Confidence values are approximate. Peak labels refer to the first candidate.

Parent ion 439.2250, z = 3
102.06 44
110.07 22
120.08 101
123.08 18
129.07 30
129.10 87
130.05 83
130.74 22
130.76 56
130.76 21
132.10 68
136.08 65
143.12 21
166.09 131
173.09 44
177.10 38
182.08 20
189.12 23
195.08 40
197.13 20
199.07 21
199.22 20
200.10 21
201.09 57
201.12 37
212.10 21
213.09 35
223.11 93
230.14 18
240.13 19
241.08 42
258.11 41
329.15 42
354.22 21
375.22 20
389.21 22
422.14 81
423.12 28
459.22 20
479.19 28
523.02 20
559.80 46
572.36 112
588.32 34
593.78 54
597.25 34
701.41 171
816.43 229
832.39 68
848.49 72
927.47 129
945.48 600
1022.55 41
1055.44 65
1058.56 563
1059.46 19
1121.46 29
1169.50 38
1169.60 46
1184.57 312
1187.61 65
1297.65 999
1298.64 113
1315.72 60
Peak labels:
- Imm-E, 102.06
- y1, 132.10
- b2-NH3, 241.08
- b2, 258.11
- y4, 572.36
- b5-H2O, 597.25
- y5, 701.41
- y6, 816.43
- y7-H2O, 927.47
- y7, 945.48
- y8, 1058.56
- y9-H2O, 1169.60
- b9, 1184.57
- y9, 1187.61
Potential peptides:
1) QELEDEQRRL (prob. 99%)
Mods: none
Chemical formula: C53H90N18O21
Precursor error: +0.3 ppm
Matched intensity: 44%
Bonds covered: 7 of 9
Source protein: Phosphatidylinositol 4,5-bisphosphate 3-kinase catalytic subunit delta isoform (PIK3CD, O00329)

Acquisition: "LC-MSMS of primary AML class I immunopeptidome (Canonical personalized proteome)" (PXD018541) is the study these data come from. The sample analysed here came from Homo sapiens. Sample conditions: material: xenograft tumor from NSG mouse; clinical group: acute myeloid leukemia; extract: MHC class I peptides. Data were acquired on peptides that had not been treated with a protease. Instrument used: Q Exactive HF.